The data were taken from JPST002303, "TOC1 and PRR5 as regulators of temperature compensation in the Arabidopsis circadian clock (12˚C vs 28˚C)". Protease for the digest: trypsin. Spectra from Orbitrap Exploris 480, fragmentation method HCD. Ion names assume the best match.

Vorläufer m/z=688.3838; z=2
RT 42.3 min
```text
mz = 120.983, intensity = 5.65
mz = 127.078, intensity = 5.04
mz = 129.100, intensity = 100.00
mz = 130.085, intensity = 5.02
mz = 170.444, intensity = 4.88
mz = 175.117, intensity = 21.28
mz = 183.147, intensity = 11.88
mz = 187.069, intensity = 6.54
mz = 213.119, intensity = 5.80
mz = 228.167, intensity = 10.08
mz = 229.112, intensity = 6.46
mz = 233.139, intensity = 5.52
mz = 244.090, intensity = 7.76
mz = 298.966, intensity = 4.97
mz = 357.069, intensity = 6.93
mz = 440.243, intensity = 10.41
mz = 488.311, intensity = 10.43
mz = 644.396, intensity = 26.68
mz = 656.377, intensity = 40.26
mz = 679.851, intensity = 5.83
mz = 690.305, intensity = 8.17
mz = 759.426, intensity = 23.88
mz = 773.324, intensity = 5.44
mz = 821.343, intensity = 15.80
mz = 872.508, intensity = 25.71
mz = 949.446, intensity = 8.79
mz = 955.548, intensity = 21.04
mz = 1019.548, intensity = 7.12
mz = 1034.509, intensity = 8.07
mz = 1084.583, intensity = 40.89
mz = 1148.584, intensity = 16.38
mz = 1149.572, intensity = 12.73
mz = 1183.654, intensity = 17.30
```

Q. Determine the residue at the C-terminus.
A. Arginine [R].

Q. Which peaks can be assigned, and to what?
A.
mz,ion
175.12,y1 +R
488.31,y4 +TIV
644.40,y6 +GV
759.43,y7 +D
872.51,y8 +L
1019.55,y9 +M[+15.9949]
1148.58,y10 +E
228.17,b2 +KV
955.55,y9-CH4SO
1084.58,y10-CH4SO
1183.65,y11-CH4SO
440.24,b4-CH4SO
656.38,precursor-CH4SO(2+)

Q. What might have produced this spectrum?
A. KVEM[+15.9949]LDGVTIVR (99%)

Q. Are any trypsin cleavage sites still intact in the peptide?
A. 1; cleavage was missed after K1.

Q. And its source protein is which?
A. Large ribosomal subunit protein uL6z/uL6y (RPL9B, P49209), residues 128 to 139; number of other genes with the same peptide: 5.

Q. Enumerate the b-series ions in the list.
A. b2.